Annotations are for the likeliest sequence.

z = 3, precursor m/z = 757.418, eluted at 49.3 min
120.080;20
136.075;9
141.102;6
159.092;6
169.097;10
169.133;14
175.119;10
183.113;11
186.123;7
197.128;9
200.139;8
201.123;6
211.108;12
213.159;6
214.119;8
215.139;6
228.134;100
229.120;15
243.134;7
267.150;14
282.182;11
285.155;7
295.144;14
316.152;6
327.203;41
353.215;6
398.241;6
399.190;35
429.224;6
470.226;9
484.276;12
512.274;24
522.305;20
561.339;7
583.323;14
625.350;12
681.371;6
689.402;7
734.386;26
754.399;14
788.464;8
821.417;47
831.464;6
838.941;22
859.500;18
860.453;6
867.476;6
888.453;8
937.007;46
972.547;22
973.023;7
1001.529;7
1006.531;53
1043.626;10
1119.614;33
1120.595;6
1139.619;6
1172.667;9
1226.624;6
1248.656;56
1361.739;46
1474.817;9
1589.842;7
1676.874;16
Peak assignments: 175.119 -> y1 +R, 522.305 -> y4 +TFV, 734.386 -> y6 +PD, 821.417 -> y7 +S, 1006.531 -> y8 +K[Carbamidomethyl], 1119.614 -> y9 +I, 1248.656 -> y10 +E, 1361.739 -> y11 +I, 681.371 -> y11²⁺, 1474.817 -> y12 +I, 1589.842 -> y13 +D, 1676.874 -> y14 +S, 838.941 -> y14²⁺, 937.007 -> y16²⁺ +PV, 228.134 -> b2 +LN, 327.203 -> b3 +V, 398.241 -> b4 +A, 211.108 -> b2-NH3, 200.139 -> a2, 141.102 -> internal-AP-CO, 169.097 -> internal-AP, 169.133 -> internal-PV-CO, 186.123 -> internal-NV-CO, 197.128 -> internal-PV, 201.123 -> internal-DI-CO, 214.119 -> internal-NV, 215.139 -> internal-IE-CO, 229.120 -> internal-DI, 243.134 -> internal-IE, 285.155 -> internal-NVA, 316.152 -> internal-SDI, 399.190 -> internal-PVSD, 512.274 -> internal-PVSDI, 120.080 -> F immonium
Proposed sequence: LNVAPVSDIIEIK[Carbamidomethyl]SPDTFVR (90%)
Molecular formula: C102H168N26O32; Theoretical neutral mass: 2269.2318 Da; Matched intensity: 73%; Protein match: Electron transfer flavoprotein subunit alpha, mitochondrial (Etfa, Q99LC5); Taxon: Mus musculus; Neutral mass: 2269.232 Da

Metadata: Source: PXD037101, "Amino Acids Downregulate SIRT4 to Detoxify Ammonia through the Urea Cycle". The sample originates from Mus musculus. The study asks how amino acids regulate ammonia removal and shows that SIRT4 removes lysine carbamylation from ornithine transcarbamylase (OTC K307) to inactivate it. These two runs are carbamyl-lysine-enriched peptide analyses of mouse liver, used to screen for carbamylated proteins. Experimental condition: material: liver; extract: carbamyl-lysine peptide immunoenrichment. The digesting enzyme was trypsin. The instrument in this experiment was Orbitrap Fusion Lumos; ions were fragmented by HCD.